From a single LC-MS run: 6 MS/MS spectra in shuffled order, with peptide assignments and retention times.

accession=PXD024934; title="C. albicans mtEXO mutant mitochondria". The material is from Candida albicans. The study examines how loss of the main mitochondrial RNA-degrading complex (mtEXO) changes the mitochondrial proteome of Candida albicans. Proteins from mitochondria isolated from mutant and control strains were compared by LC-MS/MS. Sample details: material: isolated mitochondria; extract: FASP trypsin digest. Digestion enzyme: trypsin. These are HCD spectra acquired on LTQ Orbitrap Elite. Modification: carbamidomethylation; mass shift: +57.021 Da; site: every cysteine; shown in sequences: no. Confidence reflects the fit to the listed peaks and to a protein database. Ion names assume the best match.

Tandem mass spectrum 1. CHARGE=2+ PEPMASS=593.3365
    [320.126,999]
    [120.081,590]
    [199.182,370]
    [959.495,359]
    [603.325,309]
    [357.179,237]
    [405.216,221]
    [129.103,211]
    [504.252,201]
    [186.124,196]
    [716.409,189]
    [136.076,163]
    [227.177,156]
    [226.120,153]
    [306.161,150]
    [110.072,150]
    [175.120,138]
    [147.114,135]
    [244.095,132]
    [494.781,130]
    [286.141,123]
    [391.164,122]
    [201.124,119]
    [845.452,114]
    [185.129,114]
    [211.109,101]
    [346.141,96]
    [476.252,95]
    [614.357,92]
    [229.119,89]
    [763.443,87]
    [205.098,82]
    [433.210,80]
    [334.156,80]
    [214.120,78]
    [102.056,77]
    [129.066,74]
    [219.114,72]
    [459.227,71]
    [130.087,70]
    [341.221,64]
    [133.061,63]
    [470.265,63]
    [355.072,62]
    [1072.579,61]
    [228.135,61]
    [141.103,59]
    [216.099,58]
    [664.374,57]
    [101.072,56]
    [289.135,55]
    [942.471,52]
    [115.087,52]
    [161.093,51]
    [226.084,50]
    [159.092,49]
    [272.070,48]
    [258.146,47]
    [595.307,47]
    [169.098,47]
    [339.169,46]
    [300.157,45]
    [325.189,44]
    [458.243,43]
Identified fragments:
| m/z | ion |
|---|---|
| 175.120 | y1 |
| 504.252 | y4 |
| 603.325 | y5 |
| 716.409 | y6 |
| 845.452 | y7 |
| 959.495 | y8 |
| 1072.579 | y9 |
| 227.177 | b2 |
| 341.221 | b3 |
| 470.265 | b4 |
| 942.471 | y8-17 |
| 199.182 | a2 |
| 339.169 | internal LNE-18 |
| 357.179 | internal LNE |
| 101.072 | immonium Q |
| 102.056 | immonium E |
Interpretation: ILNEIVNSQR - 99%
Elution time: 57.9 minutes

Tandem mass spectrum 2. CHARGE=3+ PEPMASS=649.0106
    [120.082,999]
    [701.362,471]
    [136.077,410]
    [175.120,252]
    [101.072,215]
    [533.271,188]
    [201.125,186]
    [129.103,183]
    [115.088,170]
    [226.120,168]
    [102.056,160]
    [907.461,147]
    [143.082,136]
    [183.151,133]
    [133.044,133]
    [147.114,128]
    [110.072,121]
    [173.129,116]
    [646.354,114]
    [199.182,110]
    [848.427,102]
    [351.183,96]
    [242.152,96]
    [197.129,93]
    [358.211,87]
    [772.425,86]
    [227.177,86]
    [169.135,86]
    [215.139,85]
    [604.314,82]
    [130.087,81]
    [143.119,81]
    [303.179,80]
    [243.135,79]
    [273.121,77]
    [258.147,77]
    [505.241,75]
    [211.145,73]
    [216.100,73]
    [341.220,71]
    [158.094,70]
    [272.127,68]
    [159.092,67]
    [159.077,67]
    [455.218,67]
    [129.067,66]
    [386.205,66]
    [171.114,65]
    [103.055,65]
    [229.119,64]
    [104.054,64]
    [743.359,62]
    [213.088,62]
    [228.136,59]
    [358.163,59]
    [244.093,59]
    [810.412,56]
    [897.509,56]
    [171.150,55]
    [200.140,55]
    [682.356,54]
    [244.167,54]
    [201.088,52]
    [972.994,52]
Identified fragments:
| m/z | ion |
|---|---|
| 175.120 | y1 |
| 505.241 | y4 |
| 604.314 | y5 |
| 701.362 | y6 |
| 351.183 | y6^2+ |
| 848.427 | y7 |
| 159.077 | b2 |
| 273.121 | b3 |
| 386.205 | b4 |
| 743.359 | b7 |
| 158.094 | y1-17 |
| 358.211 | a4 |
| 341.220 | internal NIL |
| 358.163 | internal LED |
| 101.072 | immonium Q |
| 102.056 | immonium E |
| 120.082 | immonium F |
Interpretation: ASNILEDLQLFPVTNDR - 99%
Elution time: 153.7 minutes

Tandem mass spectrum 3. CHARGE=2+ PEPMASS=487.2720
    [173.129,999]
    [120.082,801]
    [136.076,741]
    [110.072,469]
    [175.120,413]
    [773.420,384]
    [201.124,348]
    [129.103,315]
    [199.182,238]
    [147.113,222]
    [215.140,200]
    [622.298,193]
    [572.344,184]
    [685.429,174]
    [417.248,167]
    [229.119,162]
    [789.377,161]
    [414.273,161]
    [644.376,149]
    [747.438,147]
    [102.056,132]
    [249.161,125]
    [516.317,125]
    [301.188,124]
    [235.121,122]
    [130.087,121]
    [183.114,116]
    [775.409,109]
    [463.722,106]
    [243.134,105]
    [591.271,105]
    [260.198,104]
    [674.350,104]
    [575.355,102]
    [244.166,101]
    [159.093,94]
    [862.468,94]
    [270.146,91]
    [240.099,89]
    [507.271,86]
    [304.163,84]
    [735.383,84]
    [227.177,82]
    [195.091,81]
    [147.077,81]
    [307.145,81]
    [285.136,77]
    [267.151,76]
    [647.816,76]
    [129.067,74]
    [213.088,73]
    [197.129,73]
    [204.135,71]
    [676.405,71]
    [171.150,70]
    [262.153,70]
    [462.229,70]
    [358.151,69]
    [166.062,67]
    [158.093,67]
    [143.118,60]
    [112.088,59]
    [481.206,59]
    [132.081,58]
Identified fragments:
| m/z | ion |
|---|---|
| 175.120 | y1 |
| 304.163 | y2 |
| 417.248 | y3 |
| 516.317 | y4 |
| 644.376 | y5 |
| 773.420 | y6 |
| 201.124 | b2 |
| 158.093 | y1-17 |
| 183.114 | b2-18 |
| 173.129 | a2 |
| 102.056 | immonium E |
| 112.088 | immonium R-17 |
Interpretation: SIEQVLER - 99%
Elution time: 64.1 minutes

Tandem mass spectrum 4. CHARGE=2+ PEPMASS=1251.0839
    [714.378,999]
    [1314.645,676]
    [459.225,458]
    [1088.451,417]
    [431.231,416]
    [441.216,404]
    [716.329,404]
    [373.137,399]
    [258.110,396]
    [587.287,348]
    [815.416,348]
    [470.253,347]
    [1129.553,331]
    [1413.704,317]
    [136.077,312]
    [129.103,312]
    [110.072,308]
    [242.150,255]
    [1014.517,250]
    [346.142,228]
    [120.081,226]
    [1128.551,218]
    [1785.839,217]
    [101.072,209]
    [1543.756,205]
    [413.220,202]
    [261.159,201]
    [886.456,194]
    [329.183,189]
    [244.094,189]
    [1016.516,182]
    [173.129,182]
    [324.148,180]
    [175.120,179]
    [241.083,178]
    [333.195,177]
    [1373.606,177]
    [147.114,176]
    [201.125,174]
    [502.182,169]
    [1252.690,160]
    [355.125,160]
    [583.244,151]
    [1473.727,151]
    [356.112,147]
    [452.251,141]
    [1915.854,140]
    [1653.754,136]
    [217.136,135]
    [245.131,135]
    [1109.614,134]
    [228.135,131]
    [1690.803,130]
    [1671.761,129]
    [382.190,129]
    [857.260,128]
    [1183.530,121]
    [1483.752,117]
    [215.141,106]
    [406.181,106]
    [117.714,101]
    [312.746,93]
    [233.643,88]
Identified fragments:
| m/z | ion |
|---|---|
| 147.114 | y1 |
| 333.195 | y2 |
| 470.253 | y3 |
| 714.378 | y5 |
| 815.416 | y6 |
| 886.456 | y7 |
| 1014.517 | y9 |
| 1128.551 | y10 |
| 1314.645 | y11 |
| 1413.704 | y12 |
| 1785.839 | y15 |
| 346.142 | b3 |
| 459.225 | b4 |
| 587.287 | b5 |
| 716.329 | b6 |
| 1088.451 | b9 |
| 1373.606 | b11 |
| 129.103 | y1-18 |
| 1653.754 | y14-17 |
| 441.216 | b4-18 |
| 431.231 | a4 |
| 173.129 | internal SL-28 |
| 201.125 | internal SL |
| 217.136 | internal PF-28 |
| 242.150 | internal LQ |
| 244.094 | internal DQ |
| 245.131 | internal PF |
| 258.110 | internal QE |
| 324.148 | internal HW |
| 329.183 | internal SLQ |
| 355.125 | internal QED-18 |
| 373.137 | internal QED |
| 382.190 | internal PFH |
| 502.182 | internal EDQE |
| 101.072 | immonium Q |
| 110.072 | immonium H |
| 120.081 | immonium F |
Interpretation: (pyro)-QFSLQEDQEVWNGAATPFHWK - 99%
Elution time: 152.1 minutes

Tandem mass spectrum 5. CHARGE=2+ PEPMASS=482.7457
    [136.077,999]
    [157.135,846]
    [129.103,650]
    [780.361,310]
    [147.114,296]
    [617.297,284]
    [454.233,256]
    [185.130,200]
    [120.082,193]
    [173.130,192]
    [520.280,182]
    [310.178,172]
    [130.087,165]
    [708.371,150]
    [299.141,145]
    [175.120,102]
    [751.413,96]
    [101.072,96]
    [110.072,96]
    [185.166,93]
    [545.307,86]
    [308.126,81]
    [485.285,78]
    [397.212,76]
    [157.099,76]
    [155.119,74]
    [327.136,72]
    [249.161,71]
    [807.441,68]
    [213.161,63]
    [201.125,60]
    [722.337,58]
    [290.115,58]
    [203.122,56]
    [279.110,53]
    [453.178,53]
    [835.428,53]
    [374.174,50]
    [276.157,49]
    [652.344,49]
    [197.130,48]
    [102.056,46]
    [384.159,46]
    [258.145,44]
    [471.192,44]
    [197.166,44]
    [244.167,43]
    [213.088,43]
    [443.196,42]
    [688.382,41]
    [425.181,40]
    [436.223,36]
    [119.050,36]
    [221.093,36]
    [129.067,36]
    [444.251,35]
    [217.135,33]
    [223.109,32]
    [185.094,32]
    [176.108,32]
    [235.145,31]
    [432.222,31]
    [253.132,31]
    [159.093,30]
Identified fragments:
| m/z | ion |
|---|---|
| 147.114 | y1 |
| 310.178 | y2 |
| 397.212 | y3 |
| 454.233 | y4 |
| 617.297 | y5 |
| 780.361 | y6 |
| 185.130 | b2 |
| 129.103 | y1-18 |
| 130.087 | y1-17 |
| 436.223 | y4-18 |
| 157.135 | a2 |
| 221.093 | internal YG |
| 290.115 | internal YGS-18 |
| 299.141 | internal YY-28 |
| 308.126 | internal YGS |
| 327.136 | internal YY |
| 384.159 | internal YYG |
| 471.192 | internal YYGS |
| 136.077 | immonium Y |
Interpretation: ALYYGSYK - 99%
Probably co-isolated: KLSDPFEK [z=2] - y2 276.157, b4 444.251, y4 520.280, y6 722.337, y7 835.428
Elution time: 46.5 minutes

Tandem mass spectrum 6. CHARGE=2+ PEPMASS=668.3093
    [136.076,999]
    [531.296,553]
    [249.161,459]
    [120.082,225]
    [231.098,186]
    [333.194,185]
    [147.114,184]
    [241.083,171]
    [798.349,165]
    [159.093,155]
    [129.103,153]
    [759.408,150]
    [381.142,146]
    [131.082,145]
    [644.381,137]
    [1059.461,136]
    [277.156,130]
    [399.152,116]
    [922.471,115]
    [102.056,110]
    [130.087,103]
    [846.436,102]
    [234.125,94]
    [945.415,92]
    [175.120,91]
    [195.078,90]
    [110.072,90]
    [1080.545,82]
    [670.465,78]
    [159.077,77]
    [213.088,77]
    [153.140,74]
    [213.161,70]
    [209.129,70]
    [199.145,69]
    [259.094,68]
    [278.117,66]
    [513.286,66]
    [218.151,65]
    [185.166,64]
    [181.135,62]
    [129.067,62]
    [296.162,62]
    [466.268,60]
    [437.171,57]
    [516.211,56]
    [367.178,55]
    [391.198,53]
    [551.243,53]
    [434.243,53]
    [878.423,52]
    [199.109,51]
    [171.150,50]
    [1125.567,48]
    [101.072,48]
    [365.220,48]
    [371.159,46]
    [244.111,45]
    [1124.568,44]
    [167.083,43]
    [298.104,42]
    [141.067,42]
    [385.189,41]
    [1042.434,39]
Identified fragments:
| m/z | ion |
|---|---|
| 147.114 | y1 |
| 218.151 | y2 |
| 365.220 | y3 |
| 466.268 | y4 |
| 798.349 | y7 |
| 945.415 | y8 |
| 1059.461 | y9 |
| 277.156 | b2 |
| 391.198 | b3 |
| 129.103 | y1-18 |
| 130.087 | y1-17 |
| 1042.434 | y9-17 |
| 249.161 | a2 |
| 120.082 | immonium F |
| 136.076 | immonium Y |
Interpretation: LYNFGCDTFAK - 99%
Elution time: 85.0 minutes